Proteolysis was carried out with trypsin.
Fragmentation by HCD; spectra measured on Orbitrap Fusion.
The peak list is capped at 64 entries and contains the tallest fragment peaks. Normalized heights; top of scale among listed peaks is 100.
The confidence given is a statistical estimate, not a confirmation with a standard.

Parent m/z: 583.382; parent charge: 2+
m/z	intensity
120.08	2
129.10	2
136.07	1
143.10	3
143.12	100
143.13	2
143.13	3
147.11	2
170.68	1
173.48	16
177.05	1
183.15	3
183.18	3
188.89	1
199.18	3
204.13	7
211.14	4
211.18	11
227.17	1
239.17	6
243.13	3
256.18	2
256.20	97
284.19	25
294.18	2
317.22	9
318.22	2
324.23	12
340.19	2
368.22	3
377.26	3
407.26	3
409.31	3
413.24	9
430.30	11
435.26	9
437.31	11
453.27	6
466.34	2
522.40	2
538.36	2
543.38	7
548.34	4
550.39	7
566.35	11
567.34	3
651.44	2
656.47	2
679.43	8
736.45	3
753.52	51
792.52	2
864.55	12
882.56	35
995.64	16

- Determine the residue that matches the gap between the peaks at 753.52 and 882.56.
  The gap is 129.04, which matches glutamate (E), residue mass 129.04.

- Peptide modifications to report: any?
  Yes, specifically carbamidomethylation on the N-terminus.

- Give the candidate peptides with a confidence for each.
  [Carbamidomethyl]-LLEPLLLLGK (0.85)

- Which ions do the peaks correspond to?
  y1-H2O = 129.10, a1 = 143.12, y1 = 147.11, int PL-CO = 183.15, int LL-CO = 199.18, y2 = 204.13, int PL = 211.14, int LL = 227.17, int LE = 243.13, a2 = 256.20, b2 = 284.19, y3 = 317.22, int PLL = 324.23, int LEP = 340.19, y7^2 = 377.26, b3 = 413.24, y4 = 430.30, int PLLL = 437.31, int LEPL = 453.27, y5 = 543.38, int PLLLL = 550.39, y6 = 656.47, b6 = 736.45, y7 = 753.52, y8-H2O = 864.55, y8 = 882.56, y9 = 995.64